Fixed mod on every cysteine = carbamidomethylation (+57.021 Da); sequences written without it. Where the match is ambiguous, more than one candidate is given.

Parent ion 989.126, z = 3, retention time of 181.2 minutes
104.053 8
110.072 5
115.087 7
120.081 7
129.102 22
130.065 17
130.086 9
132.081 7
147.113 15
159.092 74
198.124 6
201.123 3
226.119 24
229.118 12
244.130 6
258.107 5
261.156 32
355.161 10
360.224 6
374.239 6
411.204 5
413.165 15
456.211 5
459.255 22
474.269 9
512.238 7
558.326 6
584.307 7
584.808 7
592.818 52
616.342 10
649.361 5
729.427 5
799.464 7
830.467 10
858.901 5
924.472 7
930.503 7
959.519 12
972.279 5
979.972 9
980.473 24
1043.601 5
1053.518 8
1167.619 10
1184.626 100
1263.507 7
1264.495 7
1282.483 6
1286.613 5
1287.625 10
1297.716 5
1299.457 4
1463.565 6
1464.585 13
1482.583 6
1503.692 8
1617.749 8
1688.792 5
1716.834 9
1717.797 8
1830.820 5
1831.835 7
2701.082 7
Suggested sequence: VEMGTSSQN(+0.98)DVDMSWIPQETLNQINK
Match confidence: toss-up
Other candidates: VEMGTSSQ(+0.98)NDVDMSWIPQETLNQINK - long shot; VEMGTSSQNDVDMSWIPQETLNQINK as its M+1 isotope - long shot
Protein's organism: Homo sapiens; Measured neutral mass: 2964.356 Da
Peaks accounted for, assuming the first:
104.053 8 immonium M
110.072 5 n/a
115.087 7 n/a
120.081 7 n/a
129.102 22 y1-18
130.065 17 n/a
130.086 9 y1-17
132.081 7 n/a
147.113 15 y1
159.092 74 immonium W
198.124 6 internal PQ-28
201.123 3 a2
226.119 24 internal PQ
229.118 12 b2
244.130 6 y2-17
258.107 5 internal QE
261.156 32 y2
355.161 10 internal PQE
360.224 6 n/a
374.239 6 y3
411.204 5 n/a
413.165 15 n/a
456.211 5 internal PQET
459.255 22 n/a
474.269 9 n/a
512.238 7 n/a
558.326 6 n/a
584.307 7 y10-17^2+
584.808 7 y10-17^2+ isotope
592.818 52 y10^2+
616.342 10 y5
649.361 5 y11^2+
729.427 5 y6
799.464 7 n/a
830.467 10 y7
858.901 5 n/a
924.472 7 n/a
930.503 7 n/a
959.519 12 y8
972.279 5 n/a
979.972 9 n/a
980.473 24 n/a
1043.601 5 n/a
1053.518 8 n/a
1167.619 10 y10-17
1184.626 100 y10
1263.507 7 n/a
1264.495 7 b12
1282.483 6 n/a
1286.613 5 n/a
1287.625 10 n/a
1297.716 5 y11
1299.457 4 n/a
1463.565 6 n/a
1464.585 13 b14-18
1482.583 6 b14
1503.692 8 n/a
1617.749 8 n/a
1688.792 5 n/a
1716.834 9 n/a
1717.797 8 n/a
1830.820 5 n/a
1831.835 7 n/a
2701.082 7 n/a

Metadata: Material from Homo sapiens was analysed. Recorded for this sample: method: Q Exactive, LC-MS/MS. The peptides result from digestion with trypsin. Fragmentation was carried out by HCD.